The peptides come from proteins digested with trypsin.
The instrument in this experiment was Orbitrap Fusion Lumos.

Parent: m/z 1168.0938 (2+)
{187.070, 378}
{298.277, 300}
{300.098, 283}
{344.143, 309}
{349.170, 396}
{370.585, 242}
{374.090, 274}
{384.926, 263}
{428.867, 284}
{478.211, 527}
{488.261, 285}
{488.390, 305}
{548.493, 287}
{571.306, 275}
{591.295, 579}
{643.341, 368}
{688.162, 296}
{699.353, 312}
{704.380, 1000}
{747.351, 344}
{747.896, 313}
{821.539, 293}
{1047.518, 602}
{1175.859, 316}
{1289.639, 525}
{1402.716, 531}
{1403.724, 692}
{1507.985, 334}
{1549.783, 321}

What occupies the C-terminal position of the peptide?
K (lysine).

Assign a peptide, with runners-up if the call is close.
{"EGISQGTLFIEIDEVLLESDK": 0.99}

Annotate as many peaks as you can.
349.170 [y3], 478.211 [y4], 591.295 [y5], 704.380 [y6], 1047.518 [y9], 1289.639 [y11], 1402.716 [y12], 1549.783 [y13], 187.070 [b2], 344.143 [int DEV], 1403.724 [y12 isotope]

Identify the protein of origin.
4Fe-4S ferredoxin, iron-sulfur binding domain protein (Fjoh_2539, A5FGW2), residues 424 to 444.